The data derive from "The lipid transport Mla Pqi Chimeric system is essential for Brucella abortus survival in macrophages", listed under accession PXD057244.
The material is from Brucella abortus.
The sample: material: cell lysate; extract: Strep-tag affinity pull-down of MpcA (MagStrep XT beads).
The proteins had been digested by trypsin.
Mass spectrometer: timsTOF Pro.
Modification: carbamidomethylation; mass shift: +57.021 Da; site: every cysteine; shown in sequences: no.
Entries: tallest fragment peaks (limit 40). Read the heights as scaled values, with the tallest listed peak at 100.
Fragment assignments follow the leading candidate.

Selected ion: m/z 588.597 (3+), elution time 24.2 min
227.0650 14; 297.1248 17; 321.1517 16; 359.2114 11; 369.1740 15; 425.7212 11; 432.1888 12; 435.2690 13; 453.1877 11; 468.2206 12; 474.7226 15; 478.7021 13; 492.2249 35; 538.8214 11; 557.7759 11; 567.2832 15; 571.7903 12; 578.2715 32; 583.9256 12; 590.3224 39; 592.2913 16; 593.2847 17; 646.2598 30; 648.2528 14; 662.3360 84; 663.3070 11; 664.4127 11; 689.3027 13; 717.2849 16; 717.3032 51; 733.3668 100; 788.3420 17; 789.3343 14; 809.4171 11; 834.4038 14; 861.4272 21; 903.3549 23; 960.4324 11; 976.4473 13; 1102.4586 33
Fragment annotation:
492.22 → y4
662.34 → y6
733.37 → y7
861.43 → y8
976.45 → y9
646.26 → b6
717.30 → b7
788.34 → b8
903.35 → b9
1102.46 → b11
689.30 → a7
Possible identities:
  GRGDEMAADQAAVDAMR 90%
Monoisotopic mass: 1762.7727 Da; Share of listed intensity explained: 50%; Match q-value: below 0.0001; Source protein: Fructose-1,6-bisphosphatase (glpX, Q57CM3)